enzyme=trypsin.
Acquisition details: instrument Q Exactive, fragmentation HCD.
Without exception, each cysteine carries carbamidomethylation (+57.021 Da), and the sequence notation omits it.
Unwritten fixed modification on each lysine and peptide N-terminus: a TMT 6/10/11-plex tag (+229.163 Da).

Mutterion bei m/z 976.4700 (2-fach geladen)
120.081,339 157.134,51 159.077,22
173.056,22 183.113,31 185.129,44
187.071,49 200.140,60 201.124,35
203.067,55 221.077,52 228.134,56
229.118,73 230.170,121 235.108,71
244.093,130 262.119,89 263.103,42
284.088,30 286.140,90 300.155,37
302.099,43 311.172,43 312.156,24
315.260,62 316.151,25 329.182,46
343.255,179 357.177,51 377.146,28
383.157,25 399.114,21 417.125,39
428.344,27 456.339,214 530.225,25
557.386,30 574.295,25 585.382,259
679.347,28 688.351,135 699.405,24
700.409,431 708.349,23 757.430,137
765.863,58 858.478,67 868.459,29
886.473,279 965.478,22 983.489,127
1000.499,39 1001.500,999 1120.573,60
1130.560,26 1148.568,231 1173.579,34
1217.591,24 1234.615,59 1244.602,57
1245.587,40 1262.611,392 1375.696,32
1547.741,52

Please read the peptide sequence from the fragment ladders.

Neutral mass 1950.925 Da (precursor m/z 976.4700, 2+).

Here is the b series, read from the N-terminus and starting from a proton (1.007):
b1 343.255: +342.248 = L/I with the terminal +229.16
b2 456.339: +113.084 = L/I
b3 585.382: +129.043 = E
b4 700.409: +115.027 = D
b5 757.430: +57.021 = G
b6 886.473: +129.043 = E
b7 1001.500: +115.027 = D
b8 1148.568: +147.068 = F
b9 1262.611: +114.043 = N
b10 1375.696: +113.085 = L/I
b12 1547.741: +172.045 = a gap that may be D + G (this step gives no order)
From the last b ion to the whole peptide (MH+ - H2O): 386.18 = an unread stretch

The steps fix LLEDGEDFNL<gap 172.045><gap 386.18>, where a mass stands for residues that they leave open. I and L are not distinguished.

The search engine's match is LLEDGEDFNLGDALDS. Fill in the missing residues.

GD accounts for the 172.045 gap (calc. 172.048).
ALDS accounts for the 386.18 gap (calc. 386.180).
Total: 1950.926 Da calculated, 1950.925 Da from the precursor.

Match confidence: near certain, 99%
Labelled peaks:
y2	221.077
b1	343.255
b2	456.339
b3	585.382
b4	700.409
b5	757.430
b6	886.473
b7	1001.500
b8	1148.568
b9	1262.611
b10	1375.696
b12	1547.741
y2-H2O	203.067
y3-H2O	316.151
b6-H2O	868.459
b7-H2O	983.489
b8-H2O	1130.560
b9-H2O	1244.602
b9-NH3	1245.587
a1	315.260
a2	428.344
a3	557.386
a6	858.478
a8	1120.573
a9	1234.615
int(AL-CO)	157.134
int(GE-CO)	159.077
int(DG)	173.056
int(AL)	185.129
int(GE)	187.071
int(NL-CO)	200.140
int(LD-CO)	201.124
int(NL)	228.134
int(LD)	229.118
int(DF-CO)	235.108
int(GDA)	244.093
int(FN)	262.119
int(DF)	263.103
int(EDG-H2O)	284.088
int(LGD)	286.140
int(DAL)	300.155
int(EDG)	302.099
int(LGDA)	357.177
int(DFN)	377.146
int(DGED)	417.125
F immonium	120.081
intact tag	230.170